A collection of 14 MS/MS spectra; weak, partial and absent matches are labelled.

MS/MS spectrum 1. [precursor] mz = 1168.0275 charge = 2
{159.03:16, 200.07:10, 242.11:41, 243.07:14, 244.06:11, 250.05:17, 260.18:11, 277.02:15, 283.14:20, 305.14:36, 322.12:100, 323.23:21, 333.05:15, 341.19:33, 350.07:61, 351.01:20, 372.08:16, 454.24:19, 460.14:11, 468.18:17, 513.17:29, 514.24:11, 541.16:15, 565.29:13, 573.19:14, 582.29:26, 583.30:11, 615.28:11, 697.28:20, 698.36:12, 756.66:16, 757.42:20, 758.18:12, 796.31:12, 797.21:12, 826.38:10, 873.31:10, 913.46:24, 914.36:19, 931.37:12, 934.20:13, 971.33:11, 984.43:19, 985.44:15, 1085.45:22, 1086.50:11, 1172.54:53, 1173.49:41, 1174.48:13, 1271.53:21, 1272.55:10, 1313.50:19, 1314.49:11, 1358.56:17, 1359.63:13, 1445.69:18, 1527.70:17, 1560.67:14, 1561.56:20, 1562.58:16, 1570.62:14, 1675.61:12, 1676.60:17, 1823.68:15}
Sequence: WYYFDDSSVSTASEDQIVSK(+8.01)
Probability: 0.99
Measured neutral mass: 2334.040 Da
Residues whose order the peaks leave open: W1-Y2, S19-K20
Fragment matches: 242.11 (y2+) | 322.12 (a2+) | 333.05 (b2-NH3+) | 341.19 (y3+) | 350.07 (b2+) | 351.01 (b2+ iso1) | 454.24 (y4+) | 513.17 (b3+) | 514.24 (b3+ iso1) | 565.29 (y5-NH3+) | 582.29 (y5+) | 583.30 (y5+ iso1) | 697.28 (y6+) | 698.36 (y6+ iso1) | 826.38 (y7+) | 913.46 (y8+) | 984.43 (y9+) | 985.44 (y9+ iso1) | 1085.45 (y10+) | 1086.50 (y10+ iso1) | 1172.54 (y11+) | 1173.49 (y11+ iso1) | 1271.53 (y12+) | 1272.55 (y12+ iso1) | 1358.56 (y13+) | 1359.63 (y13+ iso1) | 1445.69 (y14+) | 1560.67 (y15+) | 1675.61 (y16+)

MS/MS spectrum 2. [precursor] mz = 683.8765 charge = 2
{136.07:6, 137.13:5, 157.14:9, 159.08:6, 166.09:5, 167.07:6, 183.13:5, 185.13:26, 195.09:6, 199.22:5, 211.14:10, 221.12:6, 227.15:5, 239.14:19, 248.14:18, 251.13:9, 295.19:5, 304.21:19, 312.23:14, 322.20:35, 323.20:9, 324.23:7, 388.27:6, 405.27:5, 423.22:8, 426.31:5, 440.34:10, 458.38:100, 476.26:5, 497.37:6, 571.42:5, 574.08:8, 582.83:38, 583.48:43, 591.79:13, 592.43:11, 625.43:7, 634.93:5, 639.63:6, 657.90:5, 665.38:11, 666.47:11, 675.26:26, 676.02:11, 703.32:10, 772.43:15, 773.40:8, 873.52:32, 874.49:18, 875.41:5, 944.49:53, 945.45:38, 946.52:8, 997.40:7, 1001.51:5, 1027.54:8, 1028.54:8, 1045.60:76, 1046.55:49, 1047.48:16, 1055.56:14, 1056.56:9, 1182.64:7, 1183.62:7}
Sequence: ALHTATFQALQR(+10.01)
Probability: 0.99
Measured neutral mass: 1365.738 Da
Residues whose order the peaks leave open: A1-H3, L10-R12
Fragment matches: 157.14 (a2+) | 185.13 (y1+ or b2+) | 295.19 (y2-H2O+) | 304.21 (b3-H2O+) | 322.20 (b3+) | 405.27 (b4-H2O+) | 423.22 (b4+) | 426.31 (y3+) | 476.26 (b5-H2O+) | 497.37 (y4+) | 582.83 (y10-H2O++ or b11-H2O++) | 591.79 (y10++ or b11++) | 625.43 (y5+) | 772.43 (y6+) | 773.40 (y6+ iso1) | 873.52 (y7+) | 874.49 (y7+ iso1) | 944.49 (y8+) | 945.45 (y8+ iso1) | 1027.54 (y9-H2O+) | 1045.60 (y9+) | 1046.55 (y9+ iso1)

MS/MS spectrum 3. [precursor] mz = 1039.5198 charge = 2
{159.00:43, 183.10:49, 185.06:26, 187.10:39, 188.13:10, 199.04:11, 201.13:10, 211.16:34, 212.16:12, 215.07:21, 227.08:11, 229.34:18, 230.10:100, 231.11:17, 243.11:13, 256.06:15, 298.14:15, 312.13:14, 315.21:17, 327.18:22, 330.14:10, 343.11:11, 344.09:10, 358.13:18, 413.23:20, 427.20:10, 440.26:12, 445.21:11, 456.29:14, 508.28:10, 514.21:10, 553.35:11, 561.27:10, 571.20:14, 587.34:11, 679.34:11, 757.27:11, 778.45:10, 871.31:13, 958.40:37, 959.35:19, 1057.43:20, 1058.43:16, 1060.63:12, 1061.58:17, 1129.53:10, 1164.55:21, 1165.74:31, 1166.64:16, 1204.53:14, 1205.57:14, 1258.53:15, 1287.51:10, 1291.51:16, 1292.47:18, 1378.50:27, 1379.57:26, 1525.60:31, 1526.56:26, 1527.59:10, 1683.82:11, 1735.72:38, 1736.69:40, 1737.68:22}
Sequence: SAALPIFSSFVSNWDEATK(+8.01)
Probability: 0.99
Measured neutral mass: 2077.025 Da
Residues whose order the peaks leave open: S1-A3, T18-K19
Fragment matches: 230.10 (b3+) | 256.06 (y2+) | 315.21 (a4+) | 327.18 (y3+) | 343.11 (b4+) | 440.26 (b5+) | 456.29 (y4+) | 553.35 (b6+) | 571.20 (y5+) | 757.27 (y6+) | 871.31 (y7+) | 958.40 (y8+) | 959.35 (y8+ iso1) | 1057.43 (y9+) | 1058.43 (y9+ iso1) | 1204.53 (y10+) | 1291.51 (y11+) | 1378.50 (y12+) | 1379.57 (y12+ iso1) | 1525.60 (y13+) | 1526.56 (y13+ iso1) | 1735.72 (y15+) | 1736.69 (y15+ iso1)

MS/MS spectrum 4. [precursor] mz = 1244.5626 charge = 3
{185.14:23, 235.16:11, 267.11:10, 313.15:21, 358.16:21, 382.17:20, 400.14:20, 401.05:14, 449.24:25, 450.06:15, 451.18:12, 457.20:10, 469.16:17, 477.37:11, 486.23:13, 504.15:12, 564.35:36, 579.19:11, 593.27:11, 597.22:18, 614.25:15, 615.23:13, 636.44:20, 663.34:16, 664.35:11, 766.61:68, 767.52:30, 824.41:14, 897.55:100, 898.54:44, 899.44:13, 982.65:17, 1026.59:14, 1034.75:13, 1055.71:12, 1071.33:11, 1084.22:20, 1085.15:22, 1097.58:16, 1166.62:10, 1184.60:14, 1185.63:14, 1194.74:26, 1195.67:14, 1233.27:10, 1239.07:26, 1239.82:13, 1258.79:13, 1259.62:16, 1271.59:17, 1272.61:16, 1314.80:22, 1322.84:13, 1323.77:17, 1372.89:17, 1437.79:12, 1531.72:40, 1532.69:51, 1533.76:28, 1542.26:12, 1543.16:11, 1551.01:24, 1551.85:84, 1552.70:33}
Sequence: QGSGSSQPMEVQEGYGFGSGDDPYSSAEPHVSGVK(+8.01)R(+10.01)
Probability: 0.99
Measured neutral mass: 3730.666 Da
Residues whose order the peaks leave open: Q1-S6, P8-V11, E13-Y15, F17-D22, P23-Y24, P29-H30, G33-K35
Fragment matches: 185.14 (y1+) | 313.15 (b4-NH3+) | 400.14 (b5-NH3+) | 449.24 (y8++) | 477.37 (y4+) | 486.23 (b6-H2O+) | 504.15 (b6+) | 564.35 (y5+) | 614.25 (b7-H2O+) | 663.34 (y6+) | 766.61 (y14++) | 897.55 (y8+) | 898.54 (y8+ iso1) | 1026.59 (y9+) | 1055.71 (y20++) | 1084.22 (y21++) | 1097.58 (y10+) | 1166.62 (y11-H2O+) | 1184.60 (y11+) | 1258.79 (y24++) | 1271.59 (y12+) | 1272.61 (y12+ iso1) | 1322.84 (y25++) | 1531.72 (y14+) | 1551.01 (y29++)

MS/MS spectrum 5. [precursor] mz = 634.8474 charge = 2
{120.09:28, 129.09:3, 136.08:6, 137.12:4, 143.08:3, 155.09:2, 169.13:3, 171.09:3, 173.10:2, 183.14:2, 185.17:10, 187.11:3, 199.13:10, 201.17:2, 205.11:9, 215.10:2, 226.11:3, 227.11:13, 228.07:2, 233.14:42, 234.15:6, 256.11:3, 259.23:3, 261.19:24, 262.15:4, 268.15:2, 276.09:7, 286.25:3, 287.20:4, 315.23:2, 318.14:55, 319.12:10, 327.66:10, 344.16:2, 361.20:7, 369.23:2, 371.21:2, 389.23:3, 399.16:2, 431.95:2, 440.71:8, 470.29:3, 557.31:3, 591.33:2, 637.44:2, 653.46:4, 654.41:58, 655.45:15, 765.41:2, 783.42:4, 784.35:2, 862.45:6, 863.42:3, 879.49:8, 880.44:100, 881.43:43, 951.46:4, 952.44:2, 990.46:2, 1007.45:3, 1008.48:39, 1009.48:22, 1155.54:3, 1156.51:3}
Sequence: LFGAPEPSTIAR(+10.01)
Probability: 0.99
Measured neutral mass: 1267.680 Da
Residues whose order the peaks leave open: none
Fragment matches: 120.09 (imm F) | 185.17 (y1+) | 233.14 (a2+) | 256.11 (y2+) | 261.19 (b2+) | 318.14 (b3+) | 327.66 (y6++) | 361.20 (a4+) | 369.23 (y3+) | 371.21 (b4-H2O+) | 389.23 (b4+) | 440.71 (y8++) | 470.29 (y4+) | 557.31 (y5+) | 637.44 (y6-NH3+) | 654.41 (y6+) | 655.45 (y6+ iso1) | 765.41 (y7-H2O+) | 783.42 (y7+) | 784.35 (y7+ iso1) | 862.45 (y8-H2O+) | 880.44 (y8+) | 881.43 (y8+ iso1) | 951.46 (y9+) | 952.44 (y9+ iso1) | 990.46 (y10-H2O+) | 1008.48 (y10+) | 1009.48 (y10+ iso1) | 1155.54 (y11+) | 1156.51 (y11+ iso1)

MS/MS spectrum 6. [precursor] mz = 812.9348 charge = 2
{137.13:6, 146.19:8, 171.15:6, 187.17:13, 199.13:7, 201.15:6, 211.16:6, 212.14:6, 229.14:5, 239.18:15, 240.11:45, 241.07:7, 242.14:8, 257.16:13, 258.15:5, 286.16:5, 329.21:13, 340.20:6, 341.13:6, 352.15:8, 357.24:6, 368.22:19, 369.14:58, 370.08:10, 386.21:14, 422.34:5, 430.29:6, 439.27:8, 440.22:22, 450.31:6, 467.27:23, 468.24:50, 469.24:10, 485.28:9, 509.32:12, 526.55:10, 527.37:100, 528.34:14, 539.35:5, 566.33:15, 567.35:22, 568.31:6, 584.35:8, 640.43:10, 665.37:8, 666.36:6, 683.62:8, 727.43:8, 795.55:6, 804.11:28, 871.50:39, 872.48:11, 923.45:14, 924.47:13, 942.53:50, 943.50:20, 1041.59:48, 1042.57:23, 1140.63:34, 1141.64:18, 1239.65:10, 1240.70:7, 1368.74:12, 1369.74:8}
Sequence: QQEVVVAGSSLPTSSK(+8.01)
Probability: 0.99
Measured neutral mass: 1623.855 Da
Residues whose order the peaks leave open: G8-S9, S15-K16
Fragment matches: 137.13 (y1-H2O+) | 229.14 (a2+) | 239.18 (b2-H2O+) | 240.11 (b2-NH3+) | 242.14 (y2+) | 257.16 (b2+) | 329.21 (y3+) | 368.22 (b3-H2O+) | 369.14 (b3-NH3+) | 370.08 (b3-NH3+ iso1) | 386.21 (b3+) | 430.29 (y4+) | 467.27 (b4-H2O+) | 468.24 (b4-NH3+) | 469.24 (b4-NH3+ iso1) | 485.28 (b4+) | 509.32 (y5-H2O+) | 527.37 (y5+) | 528.34 (y5+ iso1) | 566.33 (b5-H2O+) | 567.35 (b5-NH3+) | 568.31 (b5-NH3+ iso1) | 584.35 (b5+) | 640.43 (y6+) | 665.37 (b6-H2O+) | 727.43 (y7+) | 804.11 (precursor-H2O++) | 871.50 (y9+) | 872.48 (y9+ iso1) | 942.53 (y10+) | 943.50 (y10+ iso1) | 1041.59 (y11+) | 1042.57 (y11+ iso1) | 1140.63 (y12+) | 1141.64 (y12+ iso1) | 1239.65 (y13+) | 1240.70 (y13+ iso1) | 1368.74 (y14+) | 1369.74 (y14+ iso1)

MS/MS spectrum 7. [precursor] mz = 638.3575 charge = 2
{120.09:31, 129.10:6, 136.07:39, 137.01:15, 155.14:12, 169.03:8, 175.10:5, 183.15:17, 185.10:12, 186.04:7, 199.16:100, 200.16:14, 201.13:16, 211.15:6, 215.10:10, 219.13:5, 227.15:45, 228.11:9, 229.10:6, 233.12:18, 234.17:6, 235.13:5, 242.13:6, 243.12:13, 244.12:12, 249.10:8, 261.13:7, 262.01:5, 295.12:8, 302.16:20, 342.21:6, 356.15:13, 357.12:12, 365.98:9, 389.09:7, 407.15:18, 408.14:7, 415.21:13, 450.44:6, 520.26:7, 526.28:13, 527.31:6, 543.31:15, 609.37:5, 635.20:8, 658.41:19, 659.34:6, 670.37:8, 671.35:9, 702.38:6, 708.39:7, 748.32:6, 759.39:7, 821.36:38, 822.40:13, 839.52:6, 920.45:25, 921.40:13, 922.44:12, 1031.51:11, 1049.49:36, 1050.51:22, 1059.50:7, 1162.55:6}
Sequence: LLEVYDQLFK(+8.01)
Probability: 0.99
Measured neutral mass: 1274.700 Da
Residues whose order the peaks leave open: none
Fragment matches: 120.09 (imm F) | 136.07 (imm Y) | 155.14 (y1+) | 199.16 (a2+) | 227.15 (b2+) | 302.16 (y2+) | 356.15 (b3+) | 415.21 (y3+) | 526.28 (y4-NH3+) | 527.31 (y4-NH3+ iso1) | 543.31 (y4+) | 658.41 (y5+) | 659.34 (y5+ iso1) | 821.36 (y6+) | 822.40 (y6+ iso1) | 920.45 (y7+) | 921.40 (y7+ iso1) | 1031.51 (y8-H2O+) | 1049.49 (y8+) | 1050.51 (y8+ iso1) | 1162.55 (y9+)

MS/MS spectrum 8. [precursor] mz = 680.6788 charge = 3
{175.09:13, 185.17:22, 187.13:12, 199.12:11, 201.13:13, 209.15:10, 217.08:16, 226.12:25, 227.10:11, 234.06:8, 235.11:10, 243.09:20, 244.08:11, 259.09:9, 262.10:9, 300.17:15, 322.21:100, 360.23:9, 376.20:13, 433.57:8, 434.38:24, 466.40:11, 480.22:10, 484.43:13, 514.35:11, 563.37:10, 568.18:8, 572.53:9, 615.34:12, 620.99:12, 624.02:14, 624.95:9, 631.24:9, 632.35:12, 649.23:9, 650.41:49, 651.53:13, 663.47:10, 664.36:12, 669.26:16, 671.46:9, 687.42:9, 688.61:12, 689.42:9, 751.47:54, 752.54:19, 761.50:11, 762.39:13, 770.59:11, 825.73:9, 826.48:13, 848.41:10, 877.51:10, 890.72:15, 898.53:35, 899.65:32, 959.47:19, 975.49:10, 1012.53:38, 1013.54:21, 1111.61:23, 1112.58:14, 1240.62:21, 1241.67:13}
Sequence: NQEEYK(+8.01)EVNFTSELR(+10.01)K(+8.01)
Probability: 0.99
Measured neutral mass: 2039.015 Da
Residues whose order the peaks leave open: N1-Q2, L14-K16
Fragment matches: 226.12 (b2-NH3+) | 243.09 (b2+) | 376.20 (y6++) | 434.38 (y3+) | 563.37 (y4+) | 620.99 (y10++) | 632.35 (y5-H2O+) | 650.41 (y5+) | 651.53 (y5+ iso1) | 664.36 (b5+) | 751.47 (y6+) | 752.54 (y6+ iso1) | 770.59 (y12++) | 898.53 (y7+) | 1012.53 (y8+) | 1013.54 (y8+ iso1) | 1111.61 (y9+) | 1112.58 (y9+ iso1) | 1240.62 (y10+) | 1241.67 (y10+ iso1)

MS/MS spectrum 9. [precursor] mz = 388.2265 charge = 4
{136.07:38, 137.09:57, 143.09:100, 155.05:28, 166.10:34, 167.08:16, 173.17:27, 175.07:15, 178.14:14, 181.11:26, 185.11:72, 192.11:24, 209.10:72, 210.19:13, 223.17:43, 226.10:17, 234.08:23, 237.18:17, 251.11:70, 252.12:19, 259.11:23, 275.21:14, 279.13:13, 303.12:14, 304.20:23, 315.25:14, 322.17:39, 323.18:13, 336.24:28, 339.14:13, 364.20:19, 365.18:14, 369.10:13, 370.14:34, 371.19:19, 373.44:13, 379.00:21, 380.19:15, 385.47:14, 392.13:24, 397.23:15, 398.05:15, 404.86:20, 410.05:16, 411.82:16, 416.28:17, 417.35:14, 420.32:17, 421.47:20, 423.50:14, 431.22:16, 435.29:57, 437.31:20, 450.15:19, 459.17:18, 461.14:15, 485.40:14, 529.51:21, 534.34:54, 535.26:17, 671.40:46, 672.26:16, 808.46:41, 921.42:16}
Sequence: GLAHLHIHHVIHR(+10.01)
Probability: 0.99
Measured neutral mass: 1548.877 Da
Residues whose order the peaks leave open: G1-H6
Fragment matches: 143.09 (a2+) | 185.11 (y1+) | 304.20 (y2-H2O+) | 315.25 (b6++) | 322.17 (y2+) | 336.24 (y5++) | 404.86 (y6++) | 435.29 (y3+) | 534.34 (y4+) | 535.26 (y4+ iso1) | 671.40 (y5+) | 672.26 (y5+ iso1) | 808.46 (y6+)

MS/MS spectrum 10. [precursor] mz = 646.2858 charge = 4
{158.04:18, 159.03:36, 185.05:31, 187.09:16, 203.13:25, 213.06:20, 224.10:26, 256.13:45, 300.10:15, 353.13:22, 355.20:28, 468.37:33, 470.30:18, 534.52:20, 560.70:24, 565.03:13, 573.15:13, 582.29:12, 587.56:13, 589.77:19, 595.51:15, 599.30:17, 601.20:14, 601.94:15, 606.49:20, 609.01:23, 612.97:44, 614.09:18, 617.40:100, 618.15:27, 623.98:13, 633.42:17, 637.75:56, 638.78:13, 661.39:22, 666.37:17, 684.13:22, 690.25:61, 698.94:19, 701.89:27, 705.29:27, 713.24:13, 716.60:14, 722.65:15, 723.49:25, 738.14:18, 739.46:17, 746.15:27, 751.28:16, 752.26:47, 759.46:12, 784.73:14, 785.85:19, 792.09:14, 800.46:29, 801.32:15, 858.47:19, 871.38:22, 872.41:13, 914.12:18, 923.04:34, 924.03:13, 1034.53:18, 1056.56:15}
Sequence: ETSVS(+79.97)K(+8.01)EDTDHEEK(+8.01)ASNEDVTK(+8.01)
Probability: 0.40
Runners-up: ETSVSK(+8.01)EDT(+79.97)DHEEK(+8.01)ASNEDVTK(+8.01) (0.25); ETS(+79.97)VSK(+8.01)EDTDHEEK(+8.01)ASNEDVTK(+8.01) (0.20); ET(+79.97)SVSK(+8.01)EDTDHEEK(+8.01)ASNEDVTK(+8.01) (0.10)
The doubt is over which residue is modified.
Measured neutral mass: 2581.114 Da
Fragment matches (first sequence): 203.13 (a2+) | 213.06 (b2-H2O+) | 256.13 (y2+) | 300.10 (b3-H2O+ or y5++) | 355.20 (y3+) | 468.37 (y12+++) | 470.30 (y4+) | 599.30 (y5+) | 633.42 (y11++) | 690.25 (y18-H3PO4+++) | 701.89 (y12++) | 713.24 (y6+) | 739.46 (b13-H3PO4++) | 751.28 (b7-H3PO4+) | 752.26 (y20-H3PO4+++) | 759.46 (y13++) | 800.46 (y7+) | 801.32 (y7+ iso1) | 871.38 (y8+) | 872.41 (y8+ iso1) | 923.04 (y16-H2O++) | 1034.53 (y18-H3PO4++)

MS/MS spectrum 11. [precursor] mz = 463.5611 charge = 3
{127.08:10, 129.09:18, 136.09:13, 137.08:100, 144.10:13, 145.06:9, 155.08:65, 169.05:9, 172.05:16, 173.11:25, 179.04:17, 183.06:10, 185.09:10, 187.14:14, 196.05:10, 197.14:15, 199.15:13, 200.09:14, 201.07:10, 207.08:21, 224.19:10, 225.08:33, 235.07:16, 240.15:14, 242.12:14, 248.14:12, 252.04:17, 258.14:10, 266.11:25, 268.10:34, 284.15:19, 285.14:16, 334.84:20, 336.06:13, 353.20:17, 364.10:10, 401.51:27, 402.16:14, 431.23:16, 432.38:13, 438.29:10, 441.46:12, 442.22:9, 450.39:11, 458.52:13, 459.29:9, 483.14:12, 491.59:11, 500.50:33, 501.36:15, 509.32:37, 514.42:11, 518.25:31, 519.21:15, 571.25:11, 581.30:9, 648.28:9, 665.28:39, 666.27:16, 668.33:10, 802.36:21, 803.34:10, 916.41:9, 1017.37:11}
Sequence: NGSLTNHFSFEK(+8.01)
Probability: 0.99
Measured neutral mass: 1387.661 Da
Residues whose order the peaks leave open: N1-G2, S3-L4
Fragment matches: 137.08 (y1-H2O+) | 144.10 (a2+) | 155.08 (y1+) | 172.05 (b2+) | 266.11 (y2-H2O+) | 268.10 (y6+++) | 284.15 (y2+) | 402.16 (y6++) | 431.23 (y3+) | 509.32 (y8++) | 518.25 (y4+) | 648.28 (y5-NH3+) | 665.28 (y5+) | 666.27 (y5+ iso1) | 802.36 (y6+) | 803.34 (y6+ iso1) | 916.41 (y7+) | 1017.37 (y8+)

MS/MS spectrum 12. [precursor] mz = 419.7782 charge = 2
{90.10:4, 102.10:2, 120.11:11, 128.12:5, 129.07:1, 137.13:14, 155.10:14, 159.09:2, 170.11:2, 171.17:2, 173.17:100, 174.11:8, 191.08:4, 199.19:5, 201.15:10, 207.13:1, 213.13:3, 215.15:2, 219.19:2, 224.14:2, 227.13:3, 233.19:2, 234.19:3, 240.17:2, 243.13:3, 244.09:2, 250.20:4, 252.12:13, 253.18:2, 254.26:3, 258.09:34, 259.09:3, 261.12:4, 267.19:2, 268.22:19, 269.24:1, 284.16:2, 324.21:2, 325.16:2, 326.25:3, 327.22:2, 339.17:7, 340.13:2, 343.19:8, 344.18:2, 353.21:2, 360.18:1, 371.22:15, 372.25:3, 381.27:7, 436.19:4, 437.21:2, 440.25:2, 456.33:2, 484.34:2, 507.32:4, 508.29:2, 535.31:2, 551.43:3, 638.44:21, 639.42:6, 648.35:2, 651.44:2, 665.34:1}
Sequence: SLSGLILK(+8.01)
Probability: 0.99
Measured neutral mass: 837.542 Da
Residues whose order the peaks leave open: S1-L2, G4-L5
Fragment matches: 137.13 (y1-H2O+) | 155.10 (y1+) | 173.17 (a2+) | 201.15 (b2+) | 250.20 (y2-H2O+) | 268.22 (y2+) | 381.27 (y3+) | 440.25 (b5-H2O+) | 551.43 (y5+) | 638.44 (y6+) | 639.42 (y6+ iso1)

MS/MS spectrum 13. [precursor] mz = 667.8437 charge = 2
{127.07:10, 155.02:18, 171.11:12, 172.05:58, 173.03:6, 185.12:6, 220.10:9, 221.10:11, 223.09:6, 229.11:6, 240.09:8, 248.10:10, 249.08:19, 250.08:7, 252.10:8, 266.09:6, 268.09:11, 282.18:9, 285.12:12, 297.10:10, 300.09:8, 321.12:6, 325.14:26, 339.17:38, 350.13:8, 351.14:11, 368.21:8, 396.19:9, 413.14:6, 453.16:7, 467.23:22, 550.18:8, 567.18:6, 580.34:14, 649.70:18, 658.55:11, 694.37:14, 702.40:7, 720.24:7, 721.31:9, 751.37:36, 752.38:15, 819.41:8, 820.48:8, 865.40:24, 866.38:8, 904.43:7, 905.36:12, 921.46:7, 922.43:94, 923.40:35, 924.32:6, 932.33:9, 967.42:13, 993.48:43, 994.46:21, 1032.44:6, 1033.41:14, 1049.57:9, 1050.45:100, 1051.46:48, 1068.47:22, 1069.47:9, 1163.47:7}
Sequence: GNLGAGNGNLQGPR(+10.01)
Probability: 0.99
Measured neutral mass: 1333.673 Da
Residues whose order the peaks leave open: G1-N2
Fragment matches: 155.02 (b2-NH3+) | 172.05 (b2+) | 185.12 (y1+) | 268.09 (b3-NH3+) | 282.18 (y2+) | 285.12 (b3+) | 321.12 (y3-H2O+) | 325.14 (b4-NH3+) | 339.17 (y3+) | 396.19 (b5-NH3+) | 413.14 (b5+) | 453.16 (b6-NH3+) | 467.23 (y4+) | 567.18 (b7-NH3+) | 580.34 (y5+) | 694.37 (y6+) | 751.37 (y7+) | 752.38 (y7+ iso1) | 865.40 (y8+) | 866.38 (y8+ iso1) | 904.43 (y9-H2O+) | 922.43 (y9+) | 923.40 (y9+ iso1) | 993.48 (y10+) | 994.46 (y10+ iso1) | 1032.44 (y11-H2O+) | 1050.45 (y11+) | 1051.46 (y11+ iso1) | 1163.47 (y12+)

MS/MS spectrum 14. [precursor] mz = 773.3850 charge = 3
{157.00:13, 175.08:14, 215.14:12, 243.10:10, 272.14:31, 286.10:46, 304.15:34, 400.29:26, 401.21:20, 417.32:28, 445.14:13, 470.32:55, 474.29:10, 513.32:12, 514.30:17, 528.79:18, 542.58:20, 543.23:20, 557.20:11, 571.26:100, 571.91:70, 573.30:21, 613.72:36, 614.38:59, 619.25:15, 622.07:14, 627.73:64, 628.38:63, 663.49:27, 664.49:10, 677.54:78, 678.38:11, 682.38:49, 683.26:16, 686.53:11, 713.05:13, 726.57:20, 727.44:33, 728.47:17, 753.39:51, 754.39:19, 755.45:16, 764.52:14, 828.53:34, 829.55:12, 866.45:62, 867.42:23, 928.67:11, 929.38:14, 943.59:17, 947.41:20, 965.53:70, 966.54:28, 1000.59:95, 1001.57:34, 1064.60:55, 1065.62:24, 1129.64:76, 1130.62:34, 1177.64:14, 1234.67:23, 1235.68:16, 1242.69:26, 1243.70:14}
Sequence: SGYHQSASEHGLVVIAPDTSPR(+10.01)
Probability: 0.99
Measured neutral mass: 2317.133 Da
Residues whose order the peaks leave open: S1-H4, S6-E9, P17-D18, T19-R22
Fragment matches: 445.14 (b4+) | 470.32 (y4+) | 474.29 (b9++) | 571.26 (b11++) | 573.30 (b5+) | 627.73 (b12++) | 677.54 (b13++) | 682.38 (y6+) | 683.26 (y6+ iso1) | 686.53 (y13++) | 753.39 (y7+) | 754.39 (y7+ iso1) | 866.45 (y8+) | 928.67 (y18-H2O++) | 929.38 (b9-H2O+) | 947.41 (b9+) | 965.53 (y9+) | 966.54 (y9+ iso1) | 1064.60 (y10+) | 1065.62 (y10+ iso1) | 1177.64 (y11+) | 1234.67 (y12+) | 1235.68 (y12+ iso1)

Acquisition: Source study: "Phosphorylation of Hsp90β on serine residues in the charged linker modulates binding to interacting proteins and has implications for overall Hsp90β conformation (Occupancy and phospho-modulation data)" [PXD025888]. Species: Homo sapiens. The instrument was Orbitrap Fusion. Fragment masses are of low resolution, good to about 0.5 m/z.